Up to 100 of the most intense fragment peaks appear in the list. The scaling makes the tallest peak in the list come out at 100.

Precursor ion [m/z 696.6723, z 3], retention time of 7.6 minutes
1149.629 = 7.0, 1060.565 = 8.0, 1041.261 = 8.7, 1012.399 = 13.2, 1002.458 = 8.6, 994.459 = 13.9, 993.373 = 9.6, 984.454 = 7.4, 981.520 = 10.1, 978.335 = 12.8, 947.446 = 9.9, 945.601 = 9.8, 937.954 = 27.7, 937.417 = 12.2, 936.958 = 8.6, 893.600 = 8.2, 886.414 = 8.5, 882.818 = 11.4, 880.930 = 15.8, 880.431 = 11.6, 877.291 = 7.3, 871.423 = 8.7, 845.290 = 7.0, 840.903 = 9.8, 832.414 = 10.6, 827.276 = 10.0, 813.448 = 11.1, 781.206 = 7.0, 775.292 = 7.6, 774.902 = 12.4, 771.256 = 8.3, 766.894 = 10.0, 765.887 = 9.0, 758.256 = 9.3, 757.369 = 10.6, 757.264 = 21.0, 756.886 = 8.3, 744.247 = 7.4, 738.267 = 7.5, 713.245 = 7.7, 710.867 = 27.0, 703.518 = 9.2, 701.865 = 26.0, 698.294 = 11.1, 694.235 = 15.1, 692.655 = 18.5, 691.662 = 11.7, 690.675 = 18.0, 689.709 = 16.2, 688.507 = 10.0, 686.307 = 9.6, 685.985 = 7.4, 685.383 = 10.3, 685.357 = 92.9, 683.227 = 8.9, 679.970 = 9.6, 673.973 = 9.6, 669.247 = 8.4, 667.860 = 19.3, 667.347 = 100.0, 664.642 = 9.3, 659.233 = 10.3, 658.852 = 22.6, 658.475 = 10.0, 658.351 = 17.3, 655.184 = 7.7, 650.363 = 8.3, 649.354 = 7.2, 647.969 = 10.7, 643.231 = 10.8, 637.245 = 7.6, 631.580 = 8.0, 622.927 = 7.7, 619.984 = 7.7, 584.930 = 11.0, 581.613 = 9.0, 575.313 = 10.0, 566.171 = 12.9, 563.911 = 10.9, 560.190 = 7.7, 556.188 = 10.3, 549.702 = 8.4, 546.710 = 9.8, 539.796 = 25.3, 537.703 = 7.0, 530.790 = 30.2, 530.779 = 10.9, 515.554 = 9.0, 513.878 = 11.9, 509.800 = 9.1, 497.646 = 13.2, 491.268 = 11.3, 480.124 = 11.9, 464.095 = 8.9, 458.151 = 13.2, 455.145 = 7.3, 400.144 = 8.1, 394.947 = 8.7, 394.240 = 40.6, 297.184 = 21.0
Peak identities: nothing assigned
ID: no reliable match
Precursor neutral mass: 2086.995 Da

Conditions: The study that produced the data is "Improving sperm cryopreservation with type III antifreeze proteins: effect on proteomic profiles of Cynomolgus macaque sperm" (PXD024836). Washed sperm were sonicated in lysis buffer, and protein was quantified by BCA and digested with trypsin. Peptides were separated on a 25 cm C18 column with a nanoElute UHPLC and analysed label-free on a timsTOF Pro in PASEF mode. Sample details: organism: Macaca fascicularis; material: sperm. Protease: trypsin. These spectra were measured on timsTOF Pro.